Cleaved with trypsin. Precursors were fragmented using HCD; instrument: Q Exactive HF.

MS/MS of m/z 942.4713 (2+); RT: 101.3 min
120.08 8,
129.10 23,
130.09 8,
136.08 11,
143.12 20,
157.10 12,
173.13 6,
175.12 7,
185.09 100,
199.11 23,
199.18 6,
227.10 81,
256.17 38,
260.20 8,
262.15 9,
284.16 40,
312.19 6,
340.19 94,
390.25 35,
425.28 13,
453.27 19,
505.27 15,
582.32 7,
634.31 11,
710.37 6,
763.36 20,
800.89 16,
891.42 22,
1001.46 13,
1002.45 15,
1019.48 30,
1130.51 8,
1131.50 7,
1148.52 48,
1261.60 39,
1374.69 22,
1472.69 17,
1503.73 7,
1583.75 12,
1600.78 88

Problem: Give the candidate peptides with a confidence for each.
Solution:
1. (+42.01)-AAVPELLEQQEEDRSK, probability 0.99

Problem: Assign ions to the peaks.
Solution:
ion	m/z
y1-H2O	129.10
y1-NH3	130.09
a2	157.10
b2	185.09
int PE-CO	199.11
int PE	227.10
a3	256.17
b3	284.16
int PEL	340.19
y3	390.25
int PELL	453.27
y4	505.27
int PELLE	582.32
y5	634.31
int PELLEQ	710.37
y6	763.36
y13++	800.89
y7	891.42
y8-H2O	1001.46
y8-NH3	1002.45
y8	1019.48
y9-H2O	1130.51
y9-NH3	1131.50
y9	1148.52
y10	1261.60
y11	1374.69
y12	1503.73
y13-NH3	1583.75
y13	1600.78

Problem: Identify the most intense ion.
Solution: The peak at m/z 185.09 is assigned to b2, which represents the first 2 residues (AA), charge 1+.